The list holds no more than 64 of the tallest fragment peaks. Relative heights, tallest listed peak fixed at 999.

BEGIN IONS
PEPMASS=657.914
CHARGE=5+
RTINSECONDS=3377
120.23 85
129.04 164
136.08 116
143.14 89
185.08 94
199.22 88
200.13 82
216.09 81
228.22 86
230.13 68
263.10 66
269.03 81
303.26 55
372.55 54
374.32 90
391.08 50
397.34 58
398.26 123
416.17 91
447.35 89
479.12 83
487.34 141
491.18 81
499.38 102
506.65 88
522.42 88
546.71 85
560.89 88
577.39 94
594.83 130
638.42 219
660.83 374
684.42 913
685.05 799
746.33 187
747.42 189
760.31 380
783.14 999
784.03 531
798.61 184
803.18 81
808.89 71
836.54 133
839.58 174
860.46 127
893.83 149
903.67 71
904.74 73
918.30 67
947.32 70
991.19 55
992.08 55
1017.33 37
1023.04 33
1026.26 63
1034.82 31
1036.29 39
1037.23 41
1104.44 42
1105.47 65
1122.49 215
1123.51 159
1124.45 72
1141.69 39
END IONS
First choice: MHQSFDFDGGIASSKLPGQEGVHIQPMSER
Confidence: 99%
Other possibilities: nothing close
Modifications: none | Molecular formula: C141H217N41O46S2 | Theoretical neutral mass: 3284.5343 Da | Share of listed intensity explained: 52% | Organism: Mus musculus | Neutral mass: 3284.534 Da | Order not shown by the fragments: M1-H2, S4-D6, P17-E20, G21-V22, Q25-P26, M27-R30
Peak assignments:
ion	m/z
Imm-F	120.23
b3++	199.22
b2	269.03
b3	397.34
b7++	447.35
y8++	499.38
y4	522.42
y10++	577.39
y18+++	660.83
y19+++	684.42
b6	746.33
y6	747.42
y22+++	760.31
y14++	783.14
y23+++	798.61
y15++	839.58
y7	860.46
y16++	903.67
y17++	947.32
y19++	1026.26
b10-H2O	1104.44
b10-NH3	1105.47
b10	1122.49
b10 isotope	1123.51

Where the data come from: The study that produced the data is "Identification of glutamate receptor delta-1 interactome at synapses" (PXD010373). The material is from Mus musculus. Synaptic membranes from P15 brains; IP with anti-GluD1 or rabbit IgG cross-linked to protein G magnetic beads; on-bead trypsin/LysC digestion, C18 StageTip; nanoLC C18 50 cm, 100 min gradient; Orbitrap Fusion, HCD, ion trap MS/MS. The sample: strain: Swiss; material: brain synaptic membrane fraction; time: postnatal day 15; extract: immunoprecipitation, on-bead tryptic digest. Proteins were digested with trypsin. Fragmentation was carried out by HCD, with Orbitrap Fusion Lumos as the instrument. MS2 resolution: low (0.5 m/z tolerance).